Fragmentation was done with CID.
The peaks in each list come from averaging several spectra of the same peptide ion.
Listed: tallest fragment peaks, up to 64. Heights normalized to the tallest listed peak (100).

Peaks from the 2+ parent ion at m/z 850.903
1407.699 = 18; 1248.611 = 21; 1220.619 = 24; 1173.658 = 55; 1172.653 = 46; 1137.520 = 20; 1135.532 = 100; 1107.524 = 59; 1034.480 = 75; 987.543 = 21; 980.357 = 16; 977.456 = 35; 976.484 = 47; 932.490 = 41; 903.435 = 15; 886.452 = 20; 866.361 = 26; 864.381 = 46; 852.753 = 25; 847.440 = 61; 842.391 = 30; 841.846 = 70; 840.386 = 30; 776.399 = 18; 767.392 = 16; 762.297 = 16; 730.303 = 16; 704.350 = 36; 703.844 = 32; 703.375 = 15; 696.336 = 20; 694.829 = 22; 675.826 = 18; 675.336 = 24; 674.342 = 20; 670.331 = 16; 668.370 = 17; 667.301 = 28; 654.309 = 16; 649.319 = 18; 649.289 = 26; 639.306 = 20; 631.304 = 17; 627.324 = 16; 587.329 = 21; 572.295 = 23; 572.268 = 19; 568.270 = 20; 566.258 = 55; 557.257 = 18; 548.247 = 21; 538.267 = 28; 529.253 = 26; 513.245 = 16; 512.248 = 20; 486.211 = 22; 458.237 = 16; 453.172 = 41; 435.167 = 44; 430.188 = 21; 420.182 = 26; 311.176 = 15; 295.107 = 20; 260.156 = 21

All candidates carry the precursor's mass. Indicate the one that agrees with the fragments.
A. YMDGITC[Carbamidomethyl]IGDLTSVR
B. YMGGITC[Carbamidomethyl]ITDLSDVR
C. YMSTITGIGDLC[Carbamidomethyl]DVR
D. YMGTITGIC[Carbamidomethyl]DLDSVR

D, sequence YMGTITGIC[Carbamidomethyl]DLDSVR. Ion types: b and y; matched: 2 for A, 4 for B, 2 for C and 13 for D.

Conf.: near certain
Marked peaks: 704.35: y6, 864.38: y7 +C[Carbamidomethyl], 977.46: y8 +I, 1034.48: y9 +G, 1135.53: y10 +T, 568.27: y10^2+, 1248.61: y11 +I, 675.34: y12^2+ +T, 703.84: y13^2+ +G, 295.11: b2 +YM, 453.17: b4 +GT, 566.26: b5 +I, 667.30: b6 +T, 458.24: y4-18, 572.30: y5-17, 694.83: y13-18^2+, 435.17: b4-18, 548.25: b5-18, 649.29: b6-18, 538.27: a5, 639.31: a6, 842.39: p-17^2+